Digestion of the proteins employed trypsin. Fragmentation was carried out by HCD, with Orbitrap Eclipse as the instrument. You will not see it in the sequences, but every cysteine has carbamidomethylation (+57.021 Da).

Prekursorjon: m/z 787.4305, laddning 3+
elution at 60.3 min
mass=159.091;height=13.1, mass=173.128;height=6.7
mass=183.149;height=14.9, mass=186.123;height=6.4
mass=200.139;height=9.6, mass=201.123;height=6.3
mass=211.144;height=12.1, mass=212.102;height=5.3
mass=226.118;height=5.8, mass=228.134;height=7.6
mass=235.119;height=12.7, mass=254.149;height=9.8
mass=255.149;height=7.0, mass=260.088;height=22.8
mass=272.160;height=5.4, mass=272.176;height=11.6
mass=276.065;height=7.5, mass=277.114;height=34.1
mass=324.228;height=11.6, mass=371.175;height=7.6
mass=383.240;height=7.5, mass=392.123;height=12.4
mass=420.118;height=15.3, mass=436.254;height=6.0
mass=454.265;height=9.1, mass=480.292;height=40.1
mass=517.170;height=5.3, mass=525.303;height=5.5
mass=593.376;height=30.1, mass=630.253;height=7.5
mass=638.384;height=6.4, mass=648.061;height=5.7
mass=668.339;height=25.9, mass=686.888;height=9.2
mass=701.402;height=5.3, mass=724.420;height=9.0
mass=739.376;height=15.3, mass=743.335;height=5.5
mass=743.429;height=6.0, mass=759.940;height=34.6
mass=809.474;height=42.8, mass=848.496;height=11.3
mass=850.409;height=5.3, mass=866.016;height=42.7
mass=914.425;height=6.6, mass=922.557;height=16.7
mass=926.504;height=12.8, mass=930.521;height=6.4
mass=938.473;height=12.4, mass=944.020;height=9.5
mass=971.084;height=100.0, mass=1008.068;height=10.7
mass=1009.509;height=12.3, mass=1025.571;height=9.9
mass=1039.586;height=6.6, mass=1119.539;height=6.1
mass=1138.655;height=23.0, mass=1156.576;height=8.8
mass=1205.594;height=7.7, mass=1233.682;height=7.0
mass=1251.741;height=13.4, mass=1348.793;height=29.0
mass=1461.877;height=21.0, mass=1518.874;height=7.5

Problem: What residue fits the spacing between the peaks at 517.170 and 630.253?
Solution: The residue mass of leucine or isoleucine (L/I) is 113.084, which matches the gap of 113.083.

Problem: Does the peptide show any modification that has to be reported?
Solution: No modifications to list.

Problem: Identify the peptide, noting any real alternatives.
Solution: SGDCPILVATAVAARGLDIPHVK [high]

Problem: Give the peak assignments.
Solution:
183.149  int(PI-CO)
211.144  int(PI)
235.119  int(PH)
254.149  int(VAT-H2O)
260.088  b(3)
272.160  int(VAT)
276.065  int(DC)
324.228  int(PIL)
371.175  int(CPI)
383.240  y(3)
392.123  a(4)
420.118  b(4)
480.292  y(4)
517.170  b(5)
593.376  y(5)
630.253  b(6)
638.384  y(12)^2
724.420  y(14)^2
743.335  b(7)
759.940  y(15)^2
809.474  y(16)^2
866.016  y(17)^2
922.557  y(18)^2
971.084  y(19)^2
1518.874  y(15)
Probable second peptide in the scan: AGTVWVNTYNVFAAQAPFGGYK, 3+, precursor 787.73. Ions: y(6) 668.339, y(7) 739.376, y(9) 938.473, y(10) 1009.509, y(11) 1156.576, b(11) 1205.594